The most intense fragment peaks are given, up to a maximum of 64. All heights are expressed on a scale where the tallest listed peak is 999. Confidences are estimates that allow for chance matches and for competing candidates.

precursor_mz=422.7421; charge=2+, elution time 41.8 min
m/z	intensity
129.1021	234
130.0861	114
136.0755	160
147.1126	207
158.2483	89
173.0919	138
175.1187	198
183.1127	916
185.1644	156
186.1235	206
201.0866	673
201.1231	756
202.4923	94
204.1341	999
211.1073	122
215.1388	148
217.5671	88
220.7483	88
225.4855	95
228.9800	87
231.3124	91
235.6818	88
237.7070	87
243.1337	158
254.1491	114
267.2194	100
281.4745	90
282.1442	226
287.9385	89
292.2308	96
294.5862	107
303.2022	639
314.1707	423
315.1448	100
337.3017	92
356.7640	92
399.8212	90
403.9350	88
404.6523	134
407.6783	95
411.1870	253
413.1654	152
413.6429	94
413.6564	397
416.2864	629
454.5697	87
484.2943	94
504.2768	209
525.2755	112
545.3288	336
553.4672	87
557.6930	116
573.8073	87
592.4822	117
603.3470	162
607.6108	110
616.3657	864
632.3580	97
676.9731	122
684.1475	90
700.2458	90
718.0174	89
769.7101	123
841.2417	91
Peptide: EVAELVGK (99%)
Molecular formula: C37H65N9O13
Monoisotopic mass: 843.4702 Da
Cleavages seen: 6 of 7
From protein: SAM domain-containing protein (CHLRE_10g419950v5, A0A2K3D937)
Protein positions: 304-311
Observed mass: 843.470 Da
Assigned peaks:
129.1021	234	y1-H2O
130.0861	114	y1-NH3
136.0755	160	unknown
147.1126	207	y1
158.2483	89	unknown
173.0919	138	unknown
175.1187	198	unknown
183.1127	916	unknown
185.1644	156	unknown
186.1235	206	y2-H2O
201.0866	673	unknown
201.1231	756	a2
202.4923	94	unknown
204.1341	999	y2
211.1073	122	b2-H2O
215.1388	148	unknown
217.5671	88	unknown
220.7483	88	unknown
225.4855	95	unknown
228.9800	87	unknown
231.3124	91	unknown
235.6818	88	unknown
237.7070	87	unknown
243.1337	158	unknown
254.1491	114	unknown
267.2194	100	unknown
281.4745	90	unknown
282.1442	226	b3-H2O
287.9385	89	unknown
292.2308	96	unknown
294.5862	107	unknown
303.2022	639	y3
314.1707	423	AEL internal
315.1448	100	unknown
337.3017	92	unknown
356.7640	92	unknown
399.8212	90	unknown
403.9350	88	unknown
404.6523	134	unknown
407.6783	95	unknown
411.1870	253	b4-H2O
413.1654	152	unknown
413.6429	94	unknown
413.6564	397	unknown
416.2864	629	y4
454.5697	87	unknown
484.2943	94	unknown
504.2768	209	unknown
525.2755	112	unknown
545.3288	336	y5
553.4672	87	unknown
557.6930	116	unknown
573.8073	87	unknown
592.4822	117	unknown
603.3470	162	unknown
607.6108	110	unknown
616.3657	864	y6
632.3580	97	unknown
676.9731	122	unknown
684.1475	90	unknown
700.2458	90	unknown
718.0174	89	unknown
769.7101	123	unknown
841.2417	91	unknown

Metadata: The analysed material came from Chlamydomonas reinhardtii. Enzyme used for proteolysis: trypsin. Which instrument? Orbitrap Fusion.